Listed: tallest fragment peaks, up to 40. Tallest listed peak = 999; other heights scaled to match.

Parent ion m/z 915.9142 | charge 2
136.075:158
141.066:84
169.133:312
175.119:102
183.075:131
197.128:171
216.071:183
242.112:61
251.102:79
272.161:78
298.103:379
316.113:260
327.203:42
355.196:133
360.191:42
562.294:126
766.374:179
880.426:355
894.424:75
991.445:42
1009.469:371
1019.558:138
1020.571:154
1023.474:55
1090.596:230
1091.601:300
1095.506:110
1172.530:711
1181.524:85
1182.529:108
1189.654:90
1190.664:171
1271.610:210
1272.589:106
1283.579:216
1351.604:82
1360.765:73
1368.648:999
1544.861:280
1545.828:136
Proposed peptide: EADFPVYENGFSQATR (99%)
PTMs: none | Elemental formula: C81H115N21O28 | Precursor error: -4.5 ppm | Bond coverage: 8 of 15 | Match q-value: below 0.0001
Peak annotations:
| m/z | ion |
|---|---|
| 136.08 | Imm-Y |
| 169.13 | int(PV-CO) |
| 175.12 | y(1)+ |
| 183.08 | b(2)-H2O+ |
| 197.13 | int(PV) |
| 298.10 | b(3)-H2O+ |
| 316.11 | b(3)+ |
| 360.19 | int(PVY) |
| 562.29 | y(5)+ |
| 880.43 | y(8)+ |
| 1009.47 | y(9)+ |
| 1172.53 | y(10)+ |
| 1271.61 | y(11)+ |
| 1368.65 | y(12)+ |

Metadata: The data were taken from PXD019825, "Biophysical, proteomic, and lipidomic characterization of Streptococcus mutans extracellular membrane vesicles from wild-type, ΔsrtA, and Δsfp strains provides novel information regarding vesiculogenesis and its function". Organism: Streptococcus mutans serotype C. Experimental condition: material: cytoplasmic membrane; medium: Terleckyj defined medium; genotype: srtA deletion. Protease for the digest: trypsin. The spectra were recorded on Q Exactive HF.